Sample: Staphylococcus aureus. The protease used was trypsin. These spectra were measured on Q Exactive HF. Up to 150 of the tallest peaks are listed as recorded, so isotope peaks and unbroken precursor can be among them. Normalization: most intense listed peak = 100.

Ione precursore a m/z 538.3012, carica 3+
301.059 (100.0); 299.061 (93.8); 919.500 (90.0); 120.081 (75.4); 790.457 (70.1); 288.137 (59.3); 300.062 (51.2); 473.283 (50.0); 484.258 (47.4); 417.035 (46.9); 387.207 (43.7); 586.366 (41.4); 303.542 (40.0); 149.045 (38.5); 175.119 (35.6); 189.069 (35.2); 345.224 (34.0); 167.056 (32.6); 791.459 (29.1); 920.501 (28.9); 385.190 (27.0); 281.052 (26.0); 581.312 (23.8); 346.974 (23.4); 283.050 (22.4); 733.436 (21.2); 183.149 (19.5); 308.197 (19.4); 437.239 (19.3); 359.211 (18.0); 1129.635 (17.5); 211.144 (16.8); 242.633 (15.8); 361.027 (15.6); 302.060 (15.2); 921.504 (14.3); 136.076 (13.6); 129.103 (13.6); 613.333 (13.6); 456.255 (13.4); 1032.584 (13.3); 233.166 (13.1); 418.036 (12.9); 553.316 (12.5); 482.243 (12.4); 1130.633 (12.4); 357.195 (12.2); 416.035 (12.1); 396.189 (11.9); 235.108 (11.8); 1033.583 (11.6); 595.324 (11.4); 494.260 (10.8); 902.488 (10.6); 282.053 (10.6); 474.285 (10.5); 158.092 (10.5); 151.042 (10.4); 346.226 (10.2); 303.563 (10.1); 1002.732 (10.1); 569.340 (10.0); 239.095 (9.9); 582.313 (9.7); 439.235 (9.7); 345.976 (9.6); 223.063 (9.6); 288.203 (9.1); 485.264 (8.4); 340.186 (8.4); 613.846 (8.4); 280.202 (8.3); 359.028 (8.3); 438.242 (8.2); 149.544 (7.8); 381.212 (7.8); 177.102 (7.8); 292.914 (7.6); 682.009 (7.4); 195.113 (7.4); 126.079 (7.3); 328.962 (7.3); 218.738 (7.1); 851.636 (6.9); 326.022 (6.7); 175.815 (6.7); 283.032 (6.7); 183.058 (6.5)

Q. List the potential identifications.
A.
1. MGVVPPIEGFLQGLR	almost certain

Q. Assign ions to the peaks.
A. y8 919.50, Imm-F 120.08, y7 790.46, b3 288.14, y4 473.28, b5 484.26, b4 387.21, y5 586.37, y1 175.12, b2 189.07, y3 345.22, y7 isotope 791.46, y8 isotope 920.50, b6 581.31, y6 733.44, internal PI-28 183.15, internal PPI 308.20, internal PPIE 437.24, a4 359.21, y10 1129.64, internal PI 211.14, y8 2nd isotope 921.50, y4-17 456.26, y9 1032.58, a6 553.32, y10 isotope 1130.63, y9 isotope 1033.58, internal PPIEG 494.26, y4 isotope 474.29, y1-17 158.09, y3 isotope 346.23, y5-17 569.34, b6 isotope 582.31, y2 288.20, b5 isotope 485.26, internal PIE 340.19, y11^2 613.85, internal PPIE isotope 438.24, internal PP 195.11

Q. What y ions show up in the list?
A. y1, y2, y3, y4, y5, y6, y7, y8, y9, y10 and y11.